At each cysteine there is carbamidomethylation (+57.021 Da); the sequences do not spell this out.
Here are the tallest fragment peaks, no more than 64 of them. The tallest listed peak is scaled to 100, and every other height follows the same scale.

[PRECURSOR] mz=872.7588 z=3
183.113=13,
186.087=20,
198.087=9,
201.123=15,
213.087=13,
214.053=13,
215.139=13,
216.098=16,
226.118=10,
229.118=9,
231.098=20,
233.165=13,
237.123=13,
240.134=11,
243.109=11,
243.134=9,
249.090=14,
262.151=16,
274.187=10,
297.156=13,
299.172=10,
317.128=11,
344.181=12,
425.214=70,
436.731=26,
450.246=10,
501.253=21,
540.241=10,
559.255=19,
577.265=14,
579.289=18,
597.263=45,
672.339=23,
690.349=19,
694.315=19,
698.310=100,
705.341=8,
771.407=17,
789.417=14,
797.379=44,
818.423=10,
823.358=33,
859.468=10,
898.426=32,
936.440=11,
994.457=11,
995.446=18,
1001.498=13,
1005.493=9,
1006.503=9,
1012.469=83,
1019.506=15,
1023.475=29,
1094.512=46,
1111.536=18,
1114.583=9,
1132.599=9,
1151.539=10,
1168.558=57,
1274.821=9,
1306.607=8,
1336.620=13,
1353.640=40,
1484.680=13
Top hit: TM(+15.99)GTGLLVTELMGQGVNTVTGDYSR (99%)
Chemical formula: C109H182N30O40S2 | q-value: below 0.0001 | Protein match: Protein PmbA (Protein TldE) (pmbA, B6EM96) | Position in protein: 363-387 | Species: Aliivibrio salmonicida
Ions assigned: 262.15 y2, 425.21 y3, 540.24 y4, 597.26 y5, 698.31 y6, 797.38 y7, 898.43 y8, 1012.47 y9, 1111.54 y10, 1168.56 y11, 1353.64 y13, 1484.68 y14, 249.09 b2, 577.27 b6, 690.35 b7, 789.42 b8, 1019.51 b10, 1132.60 b11, 994.46 y9-H2O, 995.45 y9-NH3, 1094.51 y10-NH3, 1151.54 y11-NH3, 1336.62 y13-NH3, 559.26 b6-H2O, 672.34 b7-H2O, 771.41 b8-H2O, 1001.50 b10-H2O, 1114.58 b11-H2O, 183.11 int VT-H2O, 186.09 int GQ, 198.09 int NT-H2O, 201.12 int VT, 213.09 int TE-H2O, 215.14 int EL-CO, 216.10 int NT, 231.10 int TE, 243.11 int GQG, 243.13 int EL, 317.13 int MGQ, 344.18 int TEL

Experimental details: The biological source of the sample is Aliivibrio salmonicida LFI1238. The sample: strain: LFI1238; medium: minimal medium with 1% beta-chitin as sole carbon source; time: mid-exponential phase. Proteins were digested with trypsin. Fragmentation was carried out by HCD, with Q Exactive as the instrument.